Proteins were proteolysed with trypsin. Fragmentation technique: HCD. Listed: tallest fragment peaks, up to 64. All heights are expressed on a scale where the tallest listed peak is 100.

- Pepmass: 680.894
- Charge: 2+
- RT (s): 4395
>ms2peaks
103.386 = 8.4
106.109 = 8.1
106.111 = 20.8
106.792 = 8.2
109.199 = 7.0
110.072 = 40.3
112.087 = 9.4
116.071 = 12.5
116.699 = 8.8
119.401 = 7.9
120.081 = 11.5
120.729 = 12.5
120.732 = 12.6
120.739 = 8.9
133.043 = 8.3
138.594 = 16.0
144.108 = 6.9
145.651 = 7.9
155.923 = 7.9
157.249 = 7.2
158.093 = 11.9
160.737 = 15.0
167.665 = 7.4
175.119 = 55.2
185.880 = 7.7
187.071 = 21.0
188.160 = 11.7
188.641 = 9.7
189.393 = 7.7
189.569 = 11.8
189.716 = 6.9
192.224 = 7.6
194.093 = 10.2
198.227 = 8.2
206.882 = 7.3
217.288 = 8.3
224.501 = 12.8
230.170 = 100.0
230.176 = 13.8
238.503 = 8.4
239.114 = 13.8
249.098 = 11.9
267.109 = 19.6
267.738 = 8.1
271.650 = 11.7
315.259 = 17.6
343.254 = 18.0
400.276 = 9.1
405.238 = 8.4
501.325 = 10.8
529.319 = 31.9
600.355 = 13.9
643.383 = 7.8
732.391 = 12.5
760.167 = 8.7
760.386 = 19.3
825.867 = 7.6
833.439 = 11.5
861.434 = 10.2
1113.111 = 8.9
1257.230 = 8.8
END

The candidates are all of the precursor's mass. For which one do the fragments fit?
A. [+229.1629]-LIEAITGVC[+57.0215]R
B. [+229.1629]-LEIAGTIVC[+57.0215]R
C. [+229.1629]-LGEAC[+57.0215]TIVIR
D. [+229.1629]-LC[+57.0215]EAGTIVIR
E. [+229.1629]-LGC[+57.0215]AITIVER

The answer is C. Per candidate, the matched b and y ions number 2 for A, 2 for B, 7 for C, 4 for D and 3 for E.

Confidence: 99%
Peak labels:
tag ion: 230.170
y1: 175.119
b3: 529.319
b5: 760.386
b1: 343.254
a1: 315.259
b4: 600.355
a5: 732.391
y1-NH3: 158.093
a6: 833.439
a3: 501.325
b6: 861.434
immonium R-NH3: 112.087
b2: 400.276
immonium C(cam): 133.043